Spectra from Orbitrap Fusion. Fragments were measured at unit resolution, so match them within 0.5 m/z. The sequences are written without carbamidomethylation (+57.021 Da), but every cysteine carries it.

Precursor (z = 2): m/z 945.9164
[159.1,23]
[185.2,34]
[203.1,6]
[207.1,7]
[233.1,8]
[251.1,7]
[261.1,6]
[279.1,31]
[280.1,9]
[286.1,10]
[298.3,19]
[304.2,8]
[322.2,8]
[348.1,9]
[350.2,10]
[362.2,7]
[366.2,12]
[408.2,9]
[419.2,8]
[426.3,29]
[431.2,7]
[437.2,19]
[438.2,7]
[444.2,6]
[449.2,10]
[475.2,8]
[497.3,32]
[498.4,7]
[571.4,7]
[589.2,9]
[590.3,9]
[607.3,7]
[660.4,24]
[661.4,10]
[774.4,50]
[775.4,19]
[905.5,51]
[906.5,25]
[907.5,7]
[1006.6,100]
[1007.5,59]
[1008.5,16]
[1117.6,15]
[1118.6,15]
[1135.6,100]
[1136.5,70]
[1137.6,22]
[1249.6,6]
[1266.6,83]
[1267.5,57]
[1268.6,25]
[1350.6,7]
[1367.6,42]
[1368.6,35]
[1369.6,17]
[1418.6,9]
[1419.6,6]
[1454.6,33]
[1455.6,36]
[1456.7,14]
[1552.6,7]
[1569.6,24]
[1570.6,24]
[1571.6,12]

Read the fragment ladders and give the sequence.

The 2+ precursor ion, m/z 945.9164, has neutral mass 1889.818 Da.

The y ions, taken from the C-terminus, build up from water plus a proton (19.018):
y(n) 185.2: +166.2 = unidentified residues
y(n) 298.3: +113.1 = L/I
y(n) 426.3: +128.0 = K/Q
y(n) 497.3: +71.0 = A
y(n) 660.4: +163.1 = Y
y(n) 774.4: +114.0 = N
y(n) 905.5: +131.1 = M
y(n) 1006.6: +101.1 = T
y(n) 1135.6: +129.0 = E
y(n) 1266.6: +131.0 = M
y(n) 1367.6: +101.0 = T
y(n) 1454.6: +87.0 = S
y(n) 1569.6: +115.0 = D
What remains between the final y ion and the whole peptide (MH+)? 321.2 = unidentified residues

Reading the b ions from the N-terminus, with a proton (1.007) as the start:
b2 159.1: +158.1 = possibly A + S, or G + T
b3 322.2: +163.1 = Y
b4 437.2: +115.0 = D

So far the sequence reads <gap 158.1>YDSTMETMNYA(K/Q)L<gap 166.2>, with masses in place of the unread parts. Each L may be isoleucine.

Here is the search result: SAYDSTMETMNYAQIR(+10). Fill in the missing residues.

The gap of 158.1 is SA, calculated 158.069.
The gap of 166.2 is R(+10), calculated 166.109.
Total: 1889.816 Da calculated, 1889.818 Da from the precursor.

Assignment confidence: 0.99
Ion assignments: b2 = 159.1, y1 = 185.2, y2 = 298.3, b3-H2O = 304.2, b3 = 322.2, y3-H2O = 408.2, b4-H2O = 419.2, y3 = 426.3, b4 = 437.2, b4 isotope = 438.2, y4 = 497.3, y4 isotope = 498.4, b6-H2O = 607.3, y5 = 660.4, y5 isotope = 661.4, y6 = 774.4, y6 isotope = 775.4, y7 = 905.5, y7 isotope = 906.5, y8 = 1006.6, y8 isotope = 1007.5, y9-H2O or b10 = 1117.6, y9-NH3 = 1118.6, y9 = 1135.6, y9 isotope = 1136.5, y10-NH3 = 1249.6, y10 = 1266.6, y10 isotope = 1267.5, y11-NH3 = 1350.6, y11 = 1367.6, y11 isotope = 1368.6, y12 = 1454.6, y12 isotope = 1455.6, y13-NH3 = 1552.6, y13 = 1569.6, y13 isotope = 1570.6